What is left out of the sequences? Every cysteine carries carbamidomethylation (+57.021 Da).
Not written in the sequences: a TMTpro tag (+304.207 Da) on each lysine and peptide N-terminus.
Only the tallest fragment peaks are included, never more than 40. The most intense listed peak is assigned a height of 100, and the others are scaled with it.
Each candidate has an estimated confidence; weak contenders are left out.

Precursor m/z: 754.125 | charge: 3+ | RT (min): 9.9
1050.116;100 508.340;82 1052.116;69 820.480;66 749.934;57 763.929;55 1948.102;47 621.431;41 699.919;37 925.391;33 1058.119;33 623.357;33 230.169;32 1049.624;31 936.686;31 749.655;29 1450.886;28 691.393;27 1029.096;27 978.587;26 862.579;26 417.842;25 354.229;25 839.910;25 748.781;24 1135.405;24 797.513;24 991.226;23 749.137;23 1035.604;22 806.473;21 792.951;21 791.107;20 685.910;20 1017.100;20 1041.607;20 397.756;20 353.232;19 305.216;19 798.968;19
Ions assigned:
508.34	y2+
820.48	b13++
763.93	b12++
621.43	y3+
699.92	b10++
691.39	b10-NH3++
862.58	y6+
353.23	RPV internal
305.22	whole tag
Peptide matches:
  SQEGRPVQVIGALIGK [fairly confident, 90%]
PTMs: only the fixed ones; Chemical formula: C88[13C]14H176N24[15N]4O28; Calculated mass: 2259.3560 Da; Matched intensity: 28%; Backbone bonds with an ion: 4 of 15; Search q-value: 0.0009; Source protein: COP9 signalosome complex subunit 6 (COPS6, Q7L5N1); Protein's organism: Homo sapiens; Order not fixed by the main ion series: S1-I10, G11-A12, G15-K16

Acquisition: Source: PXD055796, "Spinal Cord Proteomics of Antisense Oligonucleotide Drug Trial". Organism(s): Homo sapiens. Sample details: run type: fraction series; material: spinal cord tissue; extract: high-pH reversed-phase peptide fraction; fraction: 25. Proteins were cut into peptides with trypsin. MS2 spectra: HCD, acquired on Orbitrap Astral.